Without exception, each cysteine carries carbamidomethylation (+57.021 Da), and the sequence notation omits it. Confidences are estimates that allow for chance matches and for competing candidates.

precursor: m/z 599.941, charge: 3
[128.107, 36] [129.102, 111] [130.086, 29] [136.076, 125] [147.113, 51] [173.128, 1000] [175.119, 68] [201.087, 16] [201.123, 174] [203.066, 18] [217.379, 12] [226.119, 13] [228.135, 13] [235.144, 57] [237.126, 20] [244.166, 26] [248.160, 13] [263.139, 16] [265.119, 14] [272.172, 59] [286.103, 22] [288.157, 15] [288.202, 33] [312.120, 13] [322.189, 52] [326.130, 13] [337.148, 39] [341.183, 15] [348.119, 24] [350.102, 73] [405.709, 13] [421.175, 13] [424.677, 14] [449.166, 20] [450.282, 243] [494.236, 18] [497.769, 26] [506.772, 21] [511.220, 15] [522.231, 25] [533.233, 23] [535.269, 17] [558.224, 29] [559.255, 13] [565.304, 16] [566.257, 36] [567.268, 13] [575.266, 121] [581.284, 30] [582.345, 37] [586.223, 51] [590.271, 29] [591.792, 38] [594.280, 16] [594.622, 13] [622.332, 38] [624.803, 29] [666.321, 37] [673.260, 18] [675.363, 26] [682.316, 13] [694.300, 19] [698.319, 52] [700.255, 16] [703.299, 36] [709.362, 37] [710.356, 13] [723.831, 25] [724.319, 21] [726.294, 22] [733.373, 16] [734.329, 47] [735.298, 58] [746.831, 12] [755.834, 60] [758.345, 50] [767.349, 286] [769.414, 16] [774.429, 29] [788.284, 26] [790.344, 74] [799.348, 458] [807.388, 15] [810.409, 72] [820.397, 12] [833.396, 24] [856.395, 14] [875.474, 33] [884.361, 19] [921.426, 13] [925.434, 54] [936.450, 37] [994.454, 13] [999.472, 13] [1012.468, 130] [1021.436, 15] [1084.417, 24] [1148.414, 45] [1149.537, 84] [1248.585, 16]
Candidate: SLSDM(ox)VHSDTSGDFRK, 99%
Modifications: oxidation on M5 | Chemical formula: C73H116N22O29S | Intensity explained: 65% | Bonds covered: 13 of 15 | Protein's organism: Mus musculus | Residues whose order the peaks leave open: S1-L2, F14-R15
Marked peaks: 147.11 is y1 +K, 450.28 is y3 +FR, 565.30 is y4 +D, 622.33 is y5 +G, 709.36 is y6 +S, 810.41 is y7 +T, 405.71 is y7++, 925.43 is y8 +D, 1012.47 is y9 +S, 1149.54 is y10 +H, 575.27 is y10++, 1248.59 is y11 +V, 624.80 is y11++, 698.32 is y12++ +M(ox), 755.83 is y13++ +D, 799.35 is y14++ +S, 533.23 is y14+++, 201.12 is b2 +SL, 288.16 is b3 +S, 129.10 is y1-H2O, 130.09 is y1-NH3, 994.45 is y9-H2O, 566.26 is y10-H2O++, 666.32 is y12-CH4SO++, 723.83 is y13-CH4SO++, 746.83 is y13-H2O++, 767.35 is y14-CH4SO++, 790.34 is y14-H2O++, 173.13 is a2, 203.07 is internal SD, 350.10 is internal SDM(ox), 449.17 is internal SDM(ox)V

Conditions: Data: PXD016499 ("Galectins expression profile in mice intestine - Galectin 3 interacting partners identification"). Sample species: Mus musculus. Sample details: strain: C57BL/6; material: jejunum enterocytes. The digestion used trypsin. Note that fragmentation was by HCD.